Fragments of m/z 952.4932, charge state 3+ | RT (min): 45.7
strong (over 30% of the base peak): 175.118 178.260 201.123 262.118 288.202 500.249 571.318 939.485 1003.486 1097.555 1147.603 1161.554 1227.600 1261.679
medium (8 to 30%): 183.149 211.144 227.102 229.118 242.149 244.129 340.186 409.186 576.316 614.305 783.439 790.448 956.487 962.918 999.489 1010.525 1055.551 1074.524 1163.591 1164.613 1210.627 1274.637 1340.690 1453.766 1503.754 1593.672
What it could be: {"EVPM[Oxidation]RDLVVGDIIQLSAGDM[Oxidation]IPADIR": "near certain"}
Chemical formula: C122H207N33O41S2; Error: +0.3 ppm; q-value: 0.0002; Neutral mass: 2854.458 Da; Stretches of unproven order: E1-V2, P3-V8, G10-D11, G18-I21, P22-D24
Peak identities:
* 175.118 = y1+
* 183.149 = internal IP-CO
* 201.123 = a2+
* 211.144 = internal IP
* 229.118 = b2+
* 242.149 = internal IQ
* 288.202 = y2+
* 571.318 = y5+
* 614.305 = b11++
* 939.485 = y9-CH4SO+
* 956.487 = b8+
* 1003.486 = y9+
* 1010.525 = y10-CH4SO+
* 1055.551 = b9+
* 1074.524 = y10+
* 1097.555 = y11-CH4SO+
* 1161.554 = y11+
* 1227.600 = b11+
* 1274.637 = y12+
* 1340.690 = b12+
* 1453.766 = b13+

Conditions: Proteins were digested with trypsin. Fragment spectra were generated by HCD and measured on Orbitrap Fusion Lumos.